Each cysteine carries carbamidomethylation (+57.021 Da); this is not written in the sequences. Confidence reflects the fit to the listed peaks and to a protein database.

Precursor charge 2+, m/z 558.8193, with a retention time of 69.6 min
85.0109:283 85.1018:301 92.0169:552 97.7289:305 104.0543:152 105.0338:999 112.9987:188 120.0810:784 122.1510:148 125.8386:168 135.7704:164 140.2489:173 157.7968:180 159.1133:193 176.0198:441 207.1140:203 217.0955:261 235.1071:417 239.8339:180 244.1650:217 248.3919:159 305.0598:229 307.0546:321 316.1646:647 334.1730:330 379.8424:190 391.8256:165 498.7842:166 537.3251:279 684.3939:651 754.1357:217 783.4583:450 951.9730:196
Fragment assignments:
244.1650: y2 +PK
537.3251: y4 +HR
684.3939: y5 +F
783.4583: y6 +V
235.1071: b2 +FS
334.1730: b3 +V
217.0955: b2-H2O
316.1646: b3-H2O
207.1140: a2
120.0810: imm F
ID: FSVVFHRPK
Certainty: 0.99
Formula: C54H81N15O11 | Monoisotopic mass: 1115.6240 Da | Error: +0.0 ppm | Share of listed intensity explained: 41% | Backbone bonds with an ion: 5 of 8 | Source protein: Large ribosomal subunit protein uL23c (CHLRE_06g282500v5, A8J239) | Position in protein: 33-41 | Protein's organism: Chlamydomonas reinhardtii | Stretches of unproven order: F1-S2, H6-R7, P8-K9

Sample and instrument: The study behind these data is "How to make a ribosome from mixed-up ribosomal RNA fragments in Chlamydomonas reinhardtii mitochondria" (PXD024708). Sample: Chlamydomonas reinhardtii. The sample was digested using trypsin. The peptides were measured on Q Exactive.